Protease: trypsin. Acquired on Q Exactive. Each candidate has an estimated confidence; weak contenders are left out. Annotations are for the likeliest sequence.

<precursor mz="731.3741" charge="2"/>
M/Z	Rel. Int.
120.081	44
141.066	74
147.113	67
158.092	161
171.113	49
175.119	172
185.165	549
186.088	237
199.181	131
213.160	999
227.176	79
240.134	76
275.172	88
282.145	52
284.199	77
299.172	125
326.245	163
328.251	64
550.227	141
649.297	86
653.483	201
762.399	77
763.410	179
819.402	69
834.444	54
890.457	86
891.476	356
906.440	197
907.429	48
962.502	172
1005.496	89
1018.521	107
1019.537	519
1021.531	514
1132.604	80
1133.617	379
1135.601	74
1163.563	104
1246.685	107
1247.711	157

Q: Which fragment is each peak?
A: 147.113: y1, 275.172: y3, 550.227: y5, 649.297: y6, 819.402: y8, 906.440: y9, 1005.496: y10, 1163.563: y12, 186.088: b2, 299.172: b3, 282.145: b3-NH3, 158.092: a2

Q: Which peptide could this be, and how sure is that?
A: NALGTVSGIVC[Carbamidomethyl]DGAK (confidence 99%)

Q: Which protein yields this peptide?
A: UPF0597 protein TPE_1429 (TPE_1429, S6A8J2, Treponema pedis), residues 350 to 364.

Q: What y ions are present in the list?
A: y1, y3, y5, y6, y8, y9, y10 and y12.